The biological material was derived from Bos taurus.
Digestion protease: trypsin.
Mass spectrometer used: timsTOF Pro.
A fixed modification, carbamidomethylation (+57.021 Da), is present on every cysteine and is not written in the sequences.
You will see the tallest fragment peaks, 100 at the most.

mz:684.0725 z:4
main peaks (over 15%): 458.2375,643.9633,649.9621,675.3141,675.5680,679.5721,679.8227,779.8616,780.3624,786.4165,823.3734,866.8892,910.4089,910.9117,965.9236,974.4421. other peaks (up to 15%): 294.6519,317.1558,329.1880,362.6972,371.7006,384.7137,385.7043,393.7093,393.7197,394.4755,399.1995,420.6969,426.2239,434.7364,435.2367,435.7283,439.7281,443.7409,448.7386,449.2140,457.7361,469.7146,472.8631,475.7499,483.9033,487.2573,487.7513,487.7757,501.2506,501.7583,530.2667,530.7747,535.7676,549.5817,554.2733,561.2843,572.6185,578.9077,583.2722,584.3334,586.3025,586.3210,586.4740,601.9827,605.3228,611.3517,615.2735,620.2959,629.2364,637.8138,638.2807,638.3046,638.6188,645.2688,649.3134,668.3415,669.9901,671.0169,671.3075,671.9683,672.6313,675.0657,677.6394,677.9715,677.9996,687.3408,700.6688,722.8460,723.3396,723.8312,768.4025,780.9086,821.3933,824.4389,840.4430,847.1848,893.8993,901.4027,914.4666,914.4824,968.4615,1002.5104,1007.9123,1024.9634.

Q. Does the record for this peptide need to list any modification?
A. Nope.

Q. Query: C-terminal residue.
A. Lysine [K].

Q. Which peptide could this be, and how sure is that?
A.
  WKVDGVTQSSSNFQNSFTDQDSKK 99%

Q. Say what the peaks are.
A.
- y5, 605.3228
- y7, 821.3933
- y8, 968.4615
- y11 2+, 649.3134
- y12 2+, 722.8460
- y13 2+, 779.8616
- y14 2+, 823.3734
- y15 2+, 866.8892
- y16 2+, 910.4089
- y17 2+, 974.4421
- y17 3+, 649.9621
- y18 2+, 1024.9634
- b5, 586.3025
- b7, 786.4165
- b7 2+, 393.7093
- b8, 914.4666
- b8 2+, 457.7361
- b9 2+, 501.2506
- y5-NH3 2+, 294.6519
- y16-H2O 2+, 901.4027
- y17-NH3 2+, 965.9236
- b6-NH3, 668.3415
- b7-H2O, 768.4025
- b8-H2O 2+, 448.7386
- b10-H2O 2+, 535.7676
- precursor-H2O 4+, 679.5721
- precursor-NH3 4+, 679.8227
- y13 2+ 13C, 780.3624
- y16 2+ 13C, 910.9117

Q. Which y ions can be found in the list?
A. y5, y7, y8, y11, y12, y13, y14, y15, y16, y17 and y18.

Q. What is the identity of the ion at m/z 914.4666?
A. m/z 914.4666, ion b8, the first 8 residues (WKVDGVTQ), charge 1+.